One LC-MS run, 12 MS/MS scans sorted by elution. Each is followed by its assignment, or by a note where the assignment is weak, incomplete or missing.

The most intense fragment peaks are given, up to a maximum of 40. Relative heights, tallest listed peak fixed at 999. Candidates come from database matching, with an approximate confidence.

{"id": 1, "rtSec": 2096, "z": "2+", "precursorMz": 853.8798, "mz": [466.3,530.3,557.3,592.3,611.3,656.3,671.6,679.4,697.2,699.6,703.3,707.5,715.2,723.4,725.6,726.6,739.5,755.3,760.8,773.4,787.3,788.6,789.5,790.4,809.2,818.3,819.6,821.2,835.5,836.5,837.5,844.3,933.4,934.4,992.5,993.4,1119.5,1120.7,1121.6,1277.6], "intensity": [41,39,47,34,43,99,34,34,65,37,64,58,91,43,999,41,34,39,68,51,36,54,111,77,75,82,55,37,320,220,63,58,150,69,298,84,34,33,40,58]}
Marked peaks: 703.3 (y6), 933.4 (y8 +TE), 1119.5 (y10 +SV), 1277.6 (y12 +SA), 773.4 (b9), 656.3 (b8-H2O), 755.3 (b9-H2O), 844.3 (prec-H2O^2), 934.4 (y8 isotope)
Best match: GQGSVSASVTEGQQNEQ as its M+1 isotope [35%]; or AGLESGAEPGDGDSDTTK [25%]

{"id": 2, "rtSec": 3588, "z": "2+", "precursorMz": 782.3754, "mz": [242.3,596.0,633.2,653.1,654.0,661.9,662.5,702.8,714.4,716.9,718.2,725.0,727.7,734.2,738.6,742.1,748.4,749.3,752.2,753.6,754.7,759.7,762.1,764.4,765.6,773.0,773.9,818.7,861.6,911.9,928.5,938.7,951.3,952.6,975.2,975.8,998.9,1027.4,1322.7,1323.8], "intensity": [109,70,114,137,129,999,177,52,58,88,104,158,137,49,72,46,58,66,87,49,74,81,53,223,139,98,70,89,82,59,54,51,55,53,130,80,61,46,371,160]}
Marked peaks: no ion series assigned
Best match: unassigned

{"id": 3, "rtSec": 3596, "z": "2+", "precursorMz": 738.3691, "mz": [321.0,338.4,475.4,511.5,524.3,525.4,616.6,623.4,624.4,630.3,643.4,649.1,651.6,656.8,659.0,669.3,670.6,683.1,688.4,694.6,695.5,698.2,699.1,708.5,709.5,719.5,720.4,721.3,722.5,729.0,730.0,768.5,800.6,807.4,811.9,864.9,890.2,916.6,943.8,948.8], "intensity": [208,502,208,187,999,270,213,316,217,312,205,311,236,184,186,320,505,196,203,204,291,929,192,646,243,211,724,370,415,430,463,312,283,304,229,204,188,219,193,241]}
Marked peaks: no ion series assigned
Best match: none found

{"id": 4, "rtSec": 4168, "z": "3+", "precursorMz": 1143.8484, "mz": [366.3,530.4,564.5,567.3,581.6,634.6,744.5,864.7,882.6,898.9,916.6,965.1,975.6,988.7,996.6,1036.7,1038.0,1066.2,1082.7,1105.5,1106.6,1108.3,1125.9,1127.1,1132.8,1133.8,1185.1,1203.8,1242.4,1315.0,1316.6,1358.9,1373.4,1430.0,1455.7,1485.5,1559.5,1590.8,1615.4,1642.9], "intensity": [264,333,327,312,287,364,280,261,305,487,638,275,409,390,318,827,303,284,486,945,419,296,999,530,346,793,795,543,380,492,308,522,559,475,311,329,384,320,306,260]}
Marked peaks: 916.6 (y9), 1132.8 (y11 +SE), 1203.8 (y12 +A), 1316.6 (y13 +L), 1036.7 (y20^2), 996.6 (y28^3), 1066.2 (b30^3), 1642.9 (y16-NH3)
Best match: LAEEEDLFDSAHPEEGDLDLASESTAHAQSSK as its M+1 isotope [60%]

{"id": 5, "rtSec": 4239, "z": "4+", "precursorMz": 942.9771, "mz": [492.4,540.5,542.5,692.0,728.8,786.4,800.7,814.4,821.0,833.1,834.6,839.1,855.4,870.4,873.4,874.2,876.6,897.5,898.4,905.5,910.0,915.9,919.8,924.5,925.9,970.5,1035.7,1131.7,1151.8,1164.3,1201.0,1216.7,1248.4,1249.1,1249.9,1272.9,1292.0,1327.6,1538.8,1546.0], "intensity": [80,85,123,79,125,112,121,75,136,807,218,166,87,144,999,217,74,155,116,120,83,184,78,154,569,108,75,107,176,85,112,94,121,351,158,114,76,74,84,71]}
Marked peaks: 1151.8 (y24^2), 1249.1 (y26^2 +PP), 833.1 (y26^3), 1272.9 (b13), 876.6 (b18^2), 1546.0 (b16-H2O), 800.7 (y25^3 or y7-NH3)
Best match: IFPPETSASVAATPPPSTASAPAAVNSSASADKPLSNMK as its M+1 isotope [35%]; or IFPPETSASVAATPPPSTASAPAAVNSSASADKPLSN[+0.9840]MK [10%]; or IFPPETSASVAATPPPSTASAPAAVN[+0.9840]SSASADKPLSNMK [5%]

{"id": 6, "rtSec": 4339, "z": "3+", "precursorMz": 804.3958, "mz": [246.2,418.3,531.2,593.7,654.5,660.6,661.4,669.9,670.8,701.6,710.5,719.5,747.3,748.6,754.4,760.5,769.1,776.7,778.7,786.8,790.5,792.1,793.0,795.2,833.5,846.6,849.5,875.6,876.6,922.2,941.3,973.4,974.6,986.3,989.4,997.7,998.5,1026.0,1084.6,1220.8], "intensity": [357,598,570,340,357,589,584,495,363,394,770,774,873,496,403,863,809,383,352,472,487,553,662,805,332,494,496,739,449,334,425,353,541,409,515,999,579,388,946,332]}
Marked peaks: 246.2 (y2 +AR), 418.3 (y4 +GD), 531.2 (y5 +I), 660.6 (y6 +E), 747.3 (y7 +S), 875.6 (y8 +Q), 974.6 (y9 +V), 1220.8 (y11 +M[+15.9949]V), 760.5 (y14^2 +VSI), 795.2 (b8), 669.9 (b13^2), 719.5 (b14^2 +V), 769.1 (b15^2 +V), 941.3 (b18^2 +QSE), 997.7 (b19^2 +I), 1026.0 (b20^2 +G)
Best match: N[+0.9840]GNHVANSPVSIM[+15.9949]VVQSEIGDAR [75%]; or NGNHVAN[+0.9840]SPVSIM[+15.9949]VVQSEIGDAR [15%]; or NGN[+0.9840]HVANSPVSIM[+15.9949]VVQSEIGDAR [10%]
Localization is not certain.

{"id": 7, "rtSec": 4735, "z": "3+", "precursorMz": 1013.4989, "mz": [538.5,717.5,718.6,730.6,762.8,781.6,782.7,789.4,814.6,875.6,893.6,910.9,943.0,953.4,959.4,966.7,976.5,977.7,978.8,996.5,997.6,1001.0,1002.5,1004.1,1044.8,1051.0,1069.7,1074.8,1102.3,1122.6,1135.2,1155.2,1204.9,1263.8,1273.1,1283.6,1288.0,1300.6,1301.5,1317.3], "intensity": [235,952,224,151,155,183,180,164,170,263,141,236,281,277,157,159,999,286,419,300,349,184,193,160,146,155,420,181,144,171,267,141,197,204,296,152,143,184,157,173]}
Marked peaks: 717.5 (y7), 875.6 (y9 +SA), 976.5 (y10 +T), 789.4 (y16^2), 953.4 (b11), 959.4 (y10-NH3), 966.7 (b21-H2O^2), 1300.6 (y28^2 or y13-NH3), 718.6 (y7 isotope), 977.7 (y10 isotope)
Best match: FSGFGSGAGGKPLEGLSN[+0.9840]GNNITSAPPFASAK [40%]; or FSGFGSGAGGKPLEGLSNGNN[+0.9840]ITSAPPFASAK [10%]; or FSGFGSGAGGKPLEGLSNGN[+0.9840]NITSAPPFASAK [10%]
Localization is not certain.

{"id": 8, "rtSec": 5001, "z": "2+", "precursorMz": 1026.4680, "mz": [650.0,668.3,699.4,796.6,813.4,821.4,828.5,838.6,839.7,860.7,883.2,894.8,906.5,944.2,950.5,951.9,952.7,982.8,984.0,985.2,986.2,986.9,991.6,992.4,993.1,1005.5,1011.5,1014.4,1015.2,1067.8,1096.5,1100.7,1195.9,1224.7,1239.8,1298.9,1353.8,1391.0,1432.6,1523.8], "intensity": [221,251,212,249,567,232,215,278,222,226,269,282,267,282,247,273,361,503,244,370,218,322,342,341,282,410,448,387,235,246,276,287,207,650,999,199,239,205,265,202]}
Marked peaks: 828.5 (y7), 1014.4 (y8 +W), 1239.8 (y10 +PQ), 1353.8 (y11 +N), 699.4 (b6), 813.4 (b7 +N), 1224.7 (b10 +PQW), 796.6 (b7-NH3)
Best match: VIDEELNPQWGETYEVM [80%]

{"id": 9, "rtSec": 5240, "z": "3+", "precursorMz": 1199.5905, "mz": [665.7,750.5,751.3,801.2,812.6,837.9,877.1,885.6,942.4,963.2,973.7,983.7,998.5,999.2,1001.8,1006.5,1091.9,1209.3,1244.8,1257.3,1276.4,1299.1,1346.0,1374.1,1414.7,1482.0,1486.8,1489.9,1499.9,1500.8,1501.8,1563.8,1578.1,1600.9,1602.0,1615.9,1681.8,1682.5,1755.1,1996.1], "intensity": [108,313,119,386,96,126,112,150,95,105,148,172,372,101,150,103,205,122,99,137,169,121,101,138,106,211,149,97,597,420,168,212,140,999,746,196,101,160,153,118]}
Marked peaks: 1001.8 (y9), 1346.0 (y13), 1499.9 (y15 +PG), 750.5 (y15^2), 1600.9 (y16 +T), 801.2 (y16^2), 1244.8 (b11), 1486.8 (b13 +EL), 1615.9 (b14 +E), 885.6 (b16^2 +GP), 942.4 (b17^2 +L), 1996.1 (b18 +I), 998.5 (b18^2), 1681.8 (b32^2), 983.7 (y9-H2O), 1489.9 (y29-H2O^2), 1500.8 (y15 isotope), 1602.0 (y16 isotope)
Best match: KLDDQSEDEALELEGPLITPGSGSIYSSPGLYSK as its M+1 isotope [90%]

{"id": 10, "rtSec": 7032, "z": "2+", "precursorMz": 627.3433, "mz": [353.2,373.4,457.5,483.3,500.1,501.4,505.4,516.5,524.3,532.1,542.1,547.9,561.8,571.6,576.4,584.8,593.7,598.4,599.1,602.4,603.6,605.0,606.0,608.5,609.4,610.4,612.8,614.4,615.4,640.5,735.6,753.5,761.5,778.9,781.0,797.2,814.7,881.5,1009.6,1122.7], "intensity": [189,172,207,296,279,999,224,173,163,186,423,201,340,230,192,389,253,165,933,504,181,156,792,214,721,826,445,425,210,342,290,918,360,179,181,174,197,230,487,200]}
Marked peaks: 373.4 (y3 +QLL), 501.4 (y4 +Q), 614.4 (y5 +I), 761.5 (y6 +F), 640.5 (b5), 753.5 (b6 +I), 881.5 (b7 +Q), 1009.6 (b8 +Q), 1122.7 (b9 +L), 483.3 (y4-H2O), 615.4 (y5 isotope)
Best match: DITYFIQQLL [99%]

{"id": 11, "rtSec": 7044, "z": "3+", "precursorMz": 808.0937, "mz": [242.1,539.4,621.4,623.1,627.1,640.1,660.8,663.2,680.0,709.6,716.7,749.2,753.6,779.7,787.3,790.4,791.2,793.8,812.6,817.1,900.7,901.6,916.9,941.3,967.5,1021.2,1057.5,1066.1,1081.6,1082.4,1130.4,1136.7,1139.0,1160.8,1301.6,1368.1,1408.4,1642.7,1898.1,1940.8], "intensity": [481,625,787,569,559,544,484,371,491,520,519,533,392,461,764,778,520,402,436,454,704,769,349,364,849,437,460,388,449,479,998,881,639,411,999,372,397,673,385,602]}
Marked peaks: no ion series assigned
Best match: no peptide assigned

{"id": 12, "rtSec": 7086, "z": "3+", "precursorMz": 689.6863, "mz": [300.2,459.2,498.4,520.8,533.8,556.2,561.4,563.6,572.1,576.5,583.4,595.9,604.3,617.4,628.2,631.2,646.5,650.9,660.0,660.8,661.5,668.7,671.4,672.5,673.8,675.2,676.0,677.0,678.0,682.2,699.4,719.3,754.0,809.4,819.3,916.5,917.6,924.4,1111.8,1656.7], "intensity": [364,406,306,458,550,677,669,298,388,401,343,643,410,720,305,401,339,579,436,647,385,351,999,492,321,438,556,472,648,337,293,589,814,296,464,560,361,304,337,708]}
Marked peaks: 561.4 (y5), 809.4 (y7 +FT), 300.2 (b3 +ALD), 520.8 (b11^2), 556.2 (b12^2 +A), 754.0 (b15^2 +FFT)
Best match: ALDLPSSGEGLAFFTFPNIA [60%]

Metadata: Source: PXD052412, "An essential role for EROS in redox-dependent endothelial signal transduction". Derived from Homo sapiens. The protease here was trypsin. Acquired on LTQ Orbitrap Elite with CID. Fragment masses are of low resolution, good to about 0.5 m/z.